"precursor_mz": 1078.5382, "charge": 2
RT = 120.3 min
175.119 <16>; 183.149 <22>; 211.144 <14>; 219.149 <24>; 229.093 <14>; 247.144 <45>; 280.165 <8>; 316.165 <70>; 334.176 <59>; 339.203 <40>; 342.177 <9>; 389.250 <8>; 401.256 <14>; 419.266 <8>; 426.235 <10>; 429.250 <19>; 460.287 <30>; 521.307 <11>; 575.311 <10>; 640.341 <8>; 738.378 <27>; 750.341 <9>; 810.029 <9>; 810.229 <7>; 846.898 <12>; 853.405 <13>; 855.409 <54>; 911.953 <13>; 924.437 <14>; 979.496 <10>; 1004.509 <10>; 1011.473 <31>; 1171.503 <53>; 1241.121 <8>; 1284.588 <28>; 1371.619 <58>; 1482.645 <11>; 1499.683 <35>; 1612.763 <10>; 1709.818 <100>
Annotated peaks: y1 at 175.119 | y3 at 389.250 | y4 at 460.287 | y5 at 575.311 | y6 at 738.378 | y7 at 853.405 | y8 at 924.437 | y9 at 1011.473 | y10 at 1171.503 | y11 at 1284.588 | y12 at 1371.619 | y13 at 1499.683 | y13++ at 750.341 | y14 at 1612.763 | y15 at 1709.818 | y15++ at 855.409 | y16++ at 911.953 | b2 at 247.144 | b3 at 334.176 | y13-NH3 at 1482.645 | y15-NH3++ at 846.898 | b3-H2O at 316.165 | b4-H2O at 429.250 | a2 at 219.149 | LP-CO internal at 183.149 | LP internal at 211.144 | PIQ internal at 339.203 | PIQS internal at 426.235
Best match: VFSLPIQSLC(+57.02)SADYDATIR
ID confidence: 99%
Formula: C95H150N24O31S; Precursor error: -0.1 ppm; Share of listed intensity explained: 88%; Bonds covered: 16 of 18; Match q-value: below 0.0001; From protein: Copine-3 (NEMVEDRAFT_v1g168144, A7S9X6); Organism: Nematostella vectensis; Order taken from the database: V1-F2, T17-I18

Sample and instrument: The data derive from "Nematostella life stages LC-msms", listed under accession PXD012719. Species of origin: Nematostella vectensis. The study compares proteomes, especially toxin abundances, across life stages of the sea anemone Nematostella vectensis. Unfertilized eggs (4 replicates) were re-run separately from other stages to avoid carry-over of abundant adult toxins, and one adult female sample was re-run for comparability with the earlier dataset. The protease used was trypsin. Peptides were fragmented with HCD and the spectra were recorded on Q Exactive.